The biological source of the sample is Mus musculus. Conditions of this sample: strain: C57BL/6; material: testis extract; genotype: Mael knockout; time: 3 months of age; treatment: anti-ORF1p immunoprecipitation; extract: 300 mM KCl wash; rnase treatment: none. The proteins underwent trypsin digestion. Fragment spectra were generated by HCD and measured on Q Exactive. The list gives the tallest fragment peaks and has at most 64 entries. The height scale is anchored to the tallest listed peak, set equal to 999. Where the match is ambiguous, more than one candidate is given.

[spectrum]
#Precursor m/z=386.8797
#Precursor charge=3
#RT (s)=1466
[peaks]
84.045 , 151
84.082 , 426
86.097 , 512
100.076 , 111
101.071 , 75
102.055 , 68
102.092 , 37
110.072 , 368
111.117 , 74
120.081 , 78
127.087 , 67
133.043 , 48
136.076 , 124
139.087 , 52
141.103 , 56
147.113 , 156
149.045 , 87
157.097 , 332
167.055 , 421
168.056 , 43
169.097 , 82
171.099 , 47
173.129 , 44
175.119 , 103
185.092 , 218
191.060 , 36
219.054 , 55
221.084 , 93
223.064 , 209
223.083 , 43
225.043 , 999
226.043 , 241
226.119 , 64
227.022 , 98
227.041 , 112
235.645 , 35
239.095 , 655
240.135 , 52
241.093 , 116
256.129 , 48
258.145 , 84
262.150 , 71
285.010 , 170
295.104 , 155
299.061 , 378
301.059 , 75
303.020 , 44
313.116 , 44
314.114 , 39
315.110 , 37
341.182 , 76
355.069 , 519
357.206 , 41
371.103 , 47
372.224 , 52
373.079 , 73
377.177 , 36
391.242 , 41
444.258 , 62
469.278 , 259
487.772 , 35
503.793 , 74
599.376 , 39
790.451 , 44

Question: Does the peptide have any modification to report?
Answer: None.

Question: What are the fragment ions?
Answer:
| m/z | ion |
|---|---|
| 147.113 | y1 |
| 372.224 | y3 |
| 469.278 | y4 |
| 790.451 | y7 |
| 444.258 | y8++ |
| 487.772 | y9++ |
| 185.092 | b2 |
| 258.145 | y2-NH3 |
| 157.097 | a2 |
| 256.129 | internal SPA |
| 84.045 | imm(Q-NH3) |
| 84.082 | imm(K-NH3) |
| 86.097 | imm(L/I) |
| 101.071 | imm(Q) |
| 110.072 | imm(H) |

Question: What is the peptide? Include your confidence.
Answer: SPSPALHPPQK
Confidence in the match: 0.99
Close rivals: none in contention